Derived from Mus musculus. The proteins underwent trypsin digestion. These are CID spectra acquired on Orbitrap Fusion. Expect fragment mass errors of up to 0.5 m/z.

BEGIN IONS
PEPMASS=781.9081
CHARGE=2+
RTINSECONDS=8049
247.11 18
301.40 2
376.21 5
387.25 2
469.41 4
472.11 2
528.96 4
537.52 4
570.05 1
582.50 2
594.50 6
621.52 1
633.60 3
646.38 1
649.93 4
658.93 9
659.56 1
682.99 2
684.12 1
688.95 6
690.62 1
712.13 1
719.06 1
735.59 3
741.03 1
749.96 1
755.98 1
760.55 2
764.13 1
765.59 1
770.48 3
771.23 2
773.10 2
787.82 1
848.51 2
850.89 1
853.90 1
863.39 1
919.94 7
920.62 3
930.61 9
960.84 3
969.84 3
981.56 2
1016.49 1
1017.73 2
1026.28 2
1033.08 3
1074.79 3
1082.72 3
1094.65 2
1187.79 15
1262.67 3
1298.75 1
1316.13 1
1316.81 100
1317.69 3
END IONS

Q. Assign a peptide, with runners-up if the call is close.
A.
#1 (+229.16)-APALGGSFSGLEPM: 0.99

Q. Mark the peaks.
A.
y2 247.11
y3 376.21
y11 1094.65
y13 1262.67
b3 469.41
b4 582.50
b8 930.61
b9 1017.73
b10 1074.79
b11 1187.79
b12 1316.81
b12 isotope 1317.69

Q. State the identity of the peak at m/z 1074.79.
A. m/z 1074.79 corresponds to b10, i.e. the first 10 residues (APALGGSFSG), charge 1+.

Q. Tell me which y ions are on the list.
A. y2, y3, y11 and y13.

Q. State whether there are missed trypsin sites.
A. No, none.

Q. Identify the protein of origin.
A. Acyl-coenzyme A thioesterase 2, mitochondrial (Acot2, Q9QYR9), residues 106 to 119.